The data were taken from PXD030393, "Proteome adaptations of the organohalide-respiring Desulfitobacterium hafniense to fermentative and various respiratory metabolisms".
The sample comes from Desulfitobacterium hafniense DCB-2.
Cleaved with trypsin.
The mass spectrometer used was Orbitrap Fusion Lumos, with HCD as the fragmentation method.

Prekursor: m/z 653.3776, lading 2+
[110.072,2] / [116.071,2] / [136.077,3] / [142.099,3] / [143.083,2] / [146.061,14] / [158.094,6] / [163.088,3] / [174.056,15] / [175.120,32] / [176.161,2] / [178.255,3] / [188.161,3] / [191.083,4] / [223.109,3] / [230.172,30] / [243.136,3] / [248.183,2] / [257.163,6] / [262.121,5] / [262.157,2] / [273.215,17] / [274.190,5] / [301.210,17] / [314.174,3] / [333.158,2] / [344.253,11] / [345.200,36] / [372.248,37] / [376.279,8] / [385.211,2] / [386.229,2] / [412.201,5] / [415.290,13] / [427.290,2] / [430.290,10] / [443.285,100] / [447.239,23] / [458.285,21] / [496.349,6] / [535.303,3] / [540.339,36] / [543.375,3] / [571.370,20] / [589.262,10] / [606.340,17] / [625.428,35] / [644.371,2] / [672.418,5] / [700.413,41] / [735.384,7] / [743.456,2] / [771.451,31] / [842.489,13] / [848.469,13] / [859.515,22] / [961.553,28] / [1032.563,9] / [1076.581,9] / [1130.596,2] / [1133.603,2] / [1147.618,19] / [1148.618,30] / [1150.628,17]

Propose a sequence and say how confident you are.
[TMT6plex]-DILEAAW[Trp->Kynurenin]VR
Estimated probability: 90%
Not ruled out: -

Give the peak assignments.
175.120 y1+
274.190 y2+
535.303 y4+
606.340 y5+
735.384 y6+
848.469 y7+
961.553 y8+
345.200 b1+
458.285 b2+
571.370 b3+
700.413 b4+
771.451 b5+
842.489 b6+
1032.563 b7+
158.094 y1-NH3+
257.163 y2-NH3+
447.239 y3-NH3+
430.290 a2+
543.375 a3+
672.418 a4+
743.456 a5+
644.371 precursor-H2O++
314.174 internal LEA
333.158 internal AAW[Trp->Kynurenin]
385.211 internal LEAA
230.172 tag ion

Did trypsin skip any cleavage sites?
None were missed.